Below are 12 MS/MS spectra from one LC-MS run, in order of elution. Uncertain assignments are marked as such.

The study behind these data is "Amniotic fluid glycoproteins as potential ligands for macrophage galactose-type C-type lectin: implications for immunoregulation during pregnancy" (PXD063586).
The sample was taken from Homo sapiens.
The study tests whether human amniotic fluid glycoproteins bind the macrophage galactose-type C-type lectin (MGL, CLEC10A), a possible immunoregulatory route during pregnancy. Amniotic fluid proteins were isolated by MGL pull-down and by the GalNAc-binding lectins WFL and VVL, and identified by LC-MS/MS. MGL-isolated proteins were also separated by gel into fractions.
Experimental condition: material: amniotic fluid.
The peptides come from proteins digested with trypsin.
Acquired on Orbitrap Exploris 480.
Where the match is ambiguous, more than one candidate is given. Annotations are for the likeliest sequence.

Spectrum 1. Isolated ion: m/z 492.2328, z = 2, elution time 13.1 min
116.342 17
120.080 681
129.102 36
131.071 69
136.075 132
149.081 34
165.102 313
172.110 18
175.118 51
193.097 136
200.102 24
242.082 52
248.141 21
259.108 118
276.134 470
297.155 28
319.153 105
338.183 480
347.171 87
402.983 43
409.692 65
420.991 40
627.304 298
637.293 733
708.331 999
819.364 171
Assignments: y1 175.118; y2 338.183; y5 637.293; y5 2+ 319.153; y6 708.331; b2 276.134; b3 347.171; y7-NH3 819.364; y7-H2O 2+ 409.692; b2-NH3 259.108; a2 248.141; int QA-CO 172.110; int QA 200.102; int QAP 297.155; imm. F 120.080; imm. Y 136.075
Top candidate: FQAPSDYR [0.95]
Order not shown by the fragments: F1-Q2, P4-D6

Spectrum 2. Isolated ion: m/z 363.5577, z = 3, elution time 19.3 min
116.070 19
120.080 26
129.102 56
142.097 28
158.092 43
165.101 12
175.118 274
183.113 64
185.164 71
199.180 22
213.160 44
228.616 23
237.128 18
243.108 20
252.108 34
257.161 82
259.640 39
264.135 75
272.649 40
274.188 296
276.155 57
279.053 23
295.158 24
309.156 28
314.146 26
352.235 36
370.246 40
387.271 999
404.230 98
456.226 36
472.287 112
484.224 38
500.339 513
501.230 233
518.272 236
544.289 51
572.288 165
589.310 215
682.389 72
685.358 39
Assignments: y1 175.118; y2 274.188; y3 387.271; b3 404.230; b4 518.272; b4 2+ 259.640; b5 589.310; b5 2+ 295.158; y1-NH3 158.092; y2-NH3 257.161; y3-NH3 370.246; b5-NH3 572.288; int LV-CO 185.164; int LV 213.160; int QN 243.108; int QNA 314.146; imm. F 120.080
Top candidate: KFQNALLVR [0.99]
Order not shown by the fragments: K1-Q3

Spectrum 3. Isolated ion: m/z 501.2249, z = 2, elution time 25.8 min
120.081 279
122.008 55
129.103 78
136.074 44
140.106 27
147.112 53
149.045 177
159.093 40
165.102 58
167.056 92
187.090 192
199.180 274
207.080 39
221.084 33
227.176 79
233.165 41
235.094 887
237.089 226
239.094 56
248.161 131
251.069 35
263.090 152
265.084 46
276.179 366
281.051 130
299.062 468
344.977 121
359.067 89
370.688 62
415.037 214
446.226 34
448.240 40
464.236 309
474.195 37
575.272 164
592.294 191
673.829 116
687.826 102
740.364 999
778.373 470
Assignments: y1 147.112; y2 248.161; y4 464.236; y5 592.294; b2 263.090; y1-H2O 129.103; y4-H2O 446.226; y5-NH3 575.272; a1 122.008; a2 235.094; imm. F 120.081
Top candidate: C[+45.9877]LFQSETK [0.99]
Order not shown by the fragments: C1-L2, S5-E6

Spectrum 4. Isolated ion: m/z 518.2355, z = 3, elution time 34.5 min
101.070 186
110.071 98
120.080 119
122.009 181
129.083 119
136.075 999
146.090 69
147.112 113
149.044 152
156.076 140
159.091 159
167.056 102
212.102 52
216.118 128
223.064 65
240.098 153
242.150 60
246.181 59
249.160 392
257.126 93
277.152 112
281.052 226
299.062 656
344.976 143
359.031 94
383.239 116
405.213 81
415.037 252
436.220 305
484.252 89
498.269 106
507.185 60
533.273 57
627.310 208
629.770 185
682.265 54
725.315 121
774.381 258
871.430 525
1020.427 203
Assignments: y1 147.112; y2 246.181; y3 383.239; y4 498.269; y5 627.310; y6 774.381; y7 871.430; y7 2+ 436.220; y8 1020.427; b2 277.152; b3 405.213; b4 533.273; b5 682.265; y10-H2O 2+ 629.770; a2 249.160; int LQ 242.150; int QQ 257.126; imm. Q 101.070; imm. H 110.071; imm. F 120.080; imm. Y 136.075
Top candidate: YLQQC[+45.9877]PFEDHVK [0.99]
Order not shown by the fragments: Y1-L2

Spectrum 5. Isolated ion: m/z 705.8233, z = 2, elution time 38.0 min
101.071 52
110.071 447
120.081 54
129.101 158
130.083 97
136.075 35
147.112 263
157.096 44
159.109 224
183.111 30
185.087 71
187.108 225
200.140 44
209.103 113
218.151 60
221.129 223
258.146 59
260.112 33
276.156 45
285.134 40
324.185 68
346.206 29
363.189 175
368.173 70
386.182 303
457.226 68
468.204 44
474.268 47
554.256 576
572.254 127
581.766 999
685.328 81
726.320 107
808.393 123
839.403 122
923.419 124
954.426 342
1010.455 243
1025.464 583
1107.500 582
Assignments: y1 147.112; y2 276.156; y3 363.189; y6 726.320; y7 839.403; y8 954.426; y9 1025.464; y10 2+ 581.766; b3 386.182; b4 457.226; b5 572.254; b6 685.328; y1-H2O 129.101; y2-H2O 258.146; b3-H2O 368.173; a2 221.129; int HA 209.103; int FH 285.134; imm. H 110.071; imm. F 120.081
Top candidate: TFHADIC[+45.9877]TLSEK [0.99]
Order not shown by the fragments: T1-F2, C7-L9

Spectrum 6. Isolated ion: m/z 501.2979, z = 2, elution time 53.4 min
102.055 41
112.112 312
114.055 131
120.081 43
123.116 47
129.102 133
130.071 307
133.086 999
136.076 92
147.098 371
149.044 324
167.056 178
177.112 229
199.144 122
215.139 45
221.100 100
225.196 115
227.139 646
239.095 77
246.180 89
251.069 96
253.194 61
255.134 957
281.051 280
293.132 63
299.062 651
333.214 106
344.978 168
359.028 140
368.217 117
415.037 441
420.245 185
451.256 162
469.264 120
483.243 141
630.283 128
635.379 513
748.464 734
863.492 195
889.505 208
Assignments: y2 246.180; y3 333.214; y4 420.245; b2 255.134; b3 368.217; b4 469.264; y1-H2O 129.102; b4-H2O 451.256; a1 112.112; a2 227.139
Top candidate: [+26.0157]-IDITLSSVK [0.90]
Order not shown by the fragments: I1-D2, V8-K9

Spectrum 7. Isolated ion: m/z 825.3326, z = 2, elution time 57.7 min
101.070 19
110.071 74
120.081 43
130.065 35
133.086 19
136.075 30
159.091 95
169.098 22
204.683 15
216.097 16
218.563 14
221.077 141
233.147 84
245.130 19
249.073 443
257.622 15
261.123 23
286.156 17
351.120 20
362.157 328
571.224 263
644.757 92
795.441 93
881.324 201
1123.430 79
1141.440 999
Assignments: y9 881.324; y11 1141.440; y11 2+ 571.224; y12 2+ 644.757; b2 249.073; b3 362.157; a2 221.077; int FP 245.130; int PY 261.123; imm. Q 101.070; imm. F 120.081; imm. Y 136.075
Top candidate: C[+45.9877]VLFPYGGC[+45.9877]QGN[+0.9840]GNK [0.65]; C[+45.9877]VLFPYGGC[+45.9877]QGNGN[+0.9840]K [0.20]; C[+45.9877]VLFPYGGC[+45.9877]Q[+0.9840]GNGNK [0.05]

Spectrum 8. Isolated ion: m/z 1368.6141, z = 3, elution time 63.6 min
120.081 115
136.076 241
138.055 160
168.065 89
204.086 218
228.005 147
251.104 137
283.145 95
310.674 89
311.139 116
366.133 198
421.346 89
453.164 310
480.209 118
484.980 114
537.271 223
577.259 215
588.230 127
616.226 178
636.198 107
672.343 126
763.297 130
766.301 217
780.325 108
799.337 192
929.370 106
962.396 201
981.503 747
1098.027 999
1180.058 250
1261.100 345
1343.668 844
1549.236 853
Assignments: y4 537.271; y8 981.503; y11 1343.668; y11 2+ 672.343; y18 2+ 1098.027; y20 2+ 1261.100; b2 251.104; b4 453.164; b5 616.226; b6 763.297; b8 962.396; a5 588.230; int YF-CO 283.145; int YF 311.139; int SDY 366.133; imm. F 120.081; imm. Y 136.076
Top candidate: YSSDYFQAPSDYRYYPYQSFQTPQHPSFLFQDK selected as M+3 [0.65]; YSSDYFQAPSDYRYYPYQ[+0.9840]SFQTPQHPSFLFQDK selected as M+2 [0.10]; YSSDYFQAPSDYRYYPYQSFQ[+0.9840]TPQHPSFLFQDK selected as M+2 [0.05]; YSSDYFQ[+0.9840]APSDYRYYPYQSFQTPQHPSFLFQDK selected as M+2 [0.05]

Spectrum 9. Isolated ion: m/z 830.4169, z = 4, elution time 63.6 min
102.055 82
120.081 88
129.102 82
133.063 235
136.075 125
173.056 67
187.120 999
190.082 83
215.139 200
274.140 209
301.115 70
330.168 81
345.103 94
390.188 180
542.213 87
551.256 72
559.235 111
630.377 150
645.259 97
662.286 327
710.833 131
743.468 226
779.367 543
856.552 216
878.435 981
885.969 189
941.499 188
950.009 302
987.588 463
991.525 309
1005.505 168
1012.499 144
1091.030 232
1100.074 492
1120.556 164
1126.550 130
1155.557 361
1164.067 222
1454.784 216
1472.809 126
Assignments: y1 133.063; y2 190.082; y6 662.286; y10 1126.550; y16 2+ 885.969; y17 2+ 950.009; b5 551.256; b7 779.367; b7 2+ 390.188; b8 878.435; b9 991.525; b10 1120.556; b13 2+ 710.833; y2-NH3 173.056; y6-NH3 645.259; y17-NH3 2+ 941.499; y18-H2O 2+ 1005.505; y20-H2O 2+ 1091.030; y21-H2O 2+ 1155.557; int IT 215.139; int EGN 301.115; imm. E 102.055; imm. F 120.081
Top candidate: LGEHNIDVLEGNEQFINAAKIITHPNFNGN [0.90]
Order not shown by the fragments: L1-N5, I6-D7, G11-E13, F15-K20, I21-H24, P25-N28

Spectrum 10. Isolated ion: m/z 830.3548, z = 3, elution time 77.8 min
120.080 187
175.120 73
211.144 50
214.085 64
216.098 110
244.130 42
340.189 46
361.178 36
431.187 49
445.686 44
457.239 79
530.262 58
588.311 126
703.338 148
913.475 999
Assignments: y1 175.120; y3 361.178; y5 588.311; y6 703.338; y8 913.475; y8 2+ 457.239; b2 216.098; b4 431.187; b5 530.262; int PI 211.144; int PIE 340.189; imm. F 120.080
Top candidate: TNTNVNC[+45.9877]PIEC[+45.9877]FM[+15.9949]PLDVQADR selected as M+1 [0.90]
Order not shown by the fragments: T1-N2, T3-N4, N6-M13, P14-L15, V17-Q18, A19-D20

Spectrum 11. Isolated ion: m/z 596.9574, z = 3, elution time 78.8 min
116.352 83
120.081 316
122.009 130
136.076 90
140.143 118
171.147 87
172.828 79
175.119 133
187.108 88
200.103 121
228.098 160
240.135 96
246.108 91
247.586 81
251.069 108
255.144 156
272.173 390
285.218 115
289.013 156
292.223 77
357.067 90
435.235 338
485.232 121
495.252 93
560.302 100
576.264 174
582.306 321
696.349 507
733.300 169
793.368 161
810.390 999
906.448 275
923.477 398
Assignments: y1 175.119; y2 272.173; y3 435.235; y4 582.306; y5 696.349; y6 810.390; y7 923.477; b3 246.108; y2-NH3 255.144; y6-NH3 793.368; y7-NH3 906.448; b3-H2O 228.098; b6-H2O 485.232; b8-H2O 733.300; int SV 187.108; imm. F 120.081; imm. Y 136.076
Top candidate: SGTASVVC[+45.9877]LLNNFYPR selected as M+2 [0.90]
Order not shown by the fragments: S1-T3, A4-L9

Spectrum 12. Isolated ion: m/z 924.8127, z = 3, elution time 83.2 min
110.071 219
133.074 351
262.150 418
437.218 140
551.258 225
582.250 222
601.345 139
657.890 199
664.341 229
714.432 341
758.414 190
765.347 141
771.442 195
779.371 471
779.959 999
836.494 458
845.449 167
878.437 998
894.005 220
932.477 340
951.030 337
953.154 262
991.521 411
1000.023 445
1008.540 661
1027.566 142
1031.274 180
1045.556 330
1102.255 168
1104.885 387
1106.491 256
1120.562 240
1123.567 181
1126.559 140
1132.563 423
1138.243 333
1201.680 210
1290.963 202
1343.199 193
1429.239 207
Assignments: b4 437.218; b5 551.258; b6 664.341; b7 779.371; b8 878.437; b9 991.521; b10 1120.562; imm. H 110.071
Top candidate: LGEHNIDVLEGNEQFINAAKIITHP [0.90]
Order not shown by the fragments: L1-H4, G11-P25